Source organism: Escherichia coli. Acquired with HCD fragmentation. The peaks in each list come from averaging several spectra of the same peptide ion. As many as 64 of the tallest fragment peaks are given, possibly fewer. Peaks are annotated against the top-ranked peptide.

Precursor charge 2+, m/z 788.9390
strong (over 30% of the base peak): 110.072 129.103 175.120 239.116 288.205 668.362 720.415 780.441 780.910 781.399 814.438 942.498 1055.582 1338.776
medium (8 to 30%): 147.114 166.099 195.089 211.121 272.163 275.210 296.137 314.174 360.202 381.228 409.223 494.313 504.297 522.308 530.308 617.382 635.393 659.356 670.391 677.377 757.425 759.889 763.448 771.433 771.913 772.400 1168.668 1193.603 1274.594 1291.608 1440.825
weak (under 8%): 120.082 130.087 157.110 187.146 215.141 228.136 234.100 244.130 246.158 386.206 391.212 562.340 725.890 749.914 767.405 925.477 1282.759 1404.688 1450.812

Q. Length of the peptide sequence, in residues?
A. 14 residues long.

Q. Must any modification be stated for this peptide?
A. None to report.

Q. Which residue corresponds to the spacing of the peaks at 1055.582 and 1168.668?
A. The spacing of 113.086 matches leucine or isoleucine (L/I), whose residue mass is 113.084.

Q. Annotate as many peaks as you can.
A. 175.120 is y1 +R, 246.158 is y2 +A, 360.202 is y3 +N, 530.308 is y5 +GI, 677.377 is y6 +F, 814.438 is y7 +H, 942.498 is y8 +Q, 1055.582 is y9 +L, 1168.668 is y10 +L, 1338.776 is y12 +GL, 720.415 is y13++ +T, 239.116 is b2 +HT, 296.137 is b3 +G, 409.223 is b4 +L, 522.308 is b5 +L, 635.393 is b6 +L, 763.448 is b7 +Q, 157.110 is y1-H2O, 925.477 is y8-NH3, 391.212 is b4-H2O, 504.297 is b5-H2O, 617.382 is b6-H2O, 211.121 is a2, 381.228 is a4, 494.313 is a5, 228.136 is internal IN, 272.163 is internal TGL, 110.072 is imm. H, 120.082 is imm. F

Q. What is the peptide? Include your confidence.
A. HTGLLLQHFGINAR (confidence 99%)